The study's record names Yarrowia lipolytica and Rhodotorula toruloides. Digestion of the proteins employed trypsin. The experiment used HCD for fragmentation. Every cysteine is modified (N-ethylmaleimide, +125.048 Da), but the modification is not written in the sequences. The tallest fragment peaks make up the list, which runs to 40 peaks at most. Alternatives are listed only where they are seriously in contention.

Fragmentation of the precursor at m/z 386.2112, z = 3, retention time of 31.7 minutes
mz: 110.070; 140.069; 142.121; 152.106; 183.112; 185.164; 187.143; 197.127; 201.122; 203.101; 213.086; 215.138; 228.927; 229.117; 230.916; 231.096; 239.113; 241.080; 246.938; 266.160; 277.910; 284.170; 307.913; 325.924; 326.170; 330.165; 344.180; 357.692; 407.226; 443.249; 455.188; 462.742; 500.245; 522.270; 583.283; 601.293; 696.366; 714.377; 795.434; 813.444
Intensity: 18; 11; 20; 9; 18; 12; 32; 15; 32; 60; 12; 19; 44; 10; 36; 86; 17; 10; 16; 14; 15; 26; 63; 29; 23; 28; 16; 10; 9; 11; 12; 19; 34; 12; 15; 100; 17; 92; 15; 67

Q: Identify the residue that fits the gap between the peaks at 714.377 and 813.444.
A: Delta = 99.067; match: valine (V) (residue mass 99.068).

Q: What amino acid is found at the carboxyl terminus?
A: Lysine, i.e. K.

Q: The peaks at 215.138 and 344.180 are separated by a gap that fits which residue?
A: The gap equals 129.042 and corresponds to glutamate (E), which has a residue mass of 129.043.

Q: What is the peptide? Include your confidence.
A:
1. LTEVLTDTHK	99%

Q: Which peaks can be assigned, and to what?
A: 110.070 = imm. H | 187.143 = a2 | 197.127 = b2-H2O | 201.122 = EV-CO internal | 203.101 = TE-CO internal | 213.086 = TE-H2O internal | 215.138 = b2 | 229.117 = EV internal | 231.096 = TE internal | 239.113 = TH internal | 266.160 = y2-H2O | 284.170 = y2 | 326.170 = b3-H2O | 330.165 = TEV internal | 344.180 = b3 | 357.692 = y6²⁺ | 407.226 = y7²⁺ | 443.249 = b4 | 455.188 = TDTH internal | 462.742 = y8-H2O²⁺ | 500.245 = y4 | 522.270 = y9²⁺ | 583.283 = y5-H2O | 601.293 = y5 | 696.366 = y6-H2O | 714.377 = y6 | 795.434 = y7-H2O | 813.444 = y7

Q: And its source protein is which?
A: eIF-2-alpha kinase activator GCN1 (Rt10032_c01g0019, A0A511K6M4, Rhodotorula toruloides), residues 1588 to 1597; the same sequence is also encoded elsewhere (other genes: 2).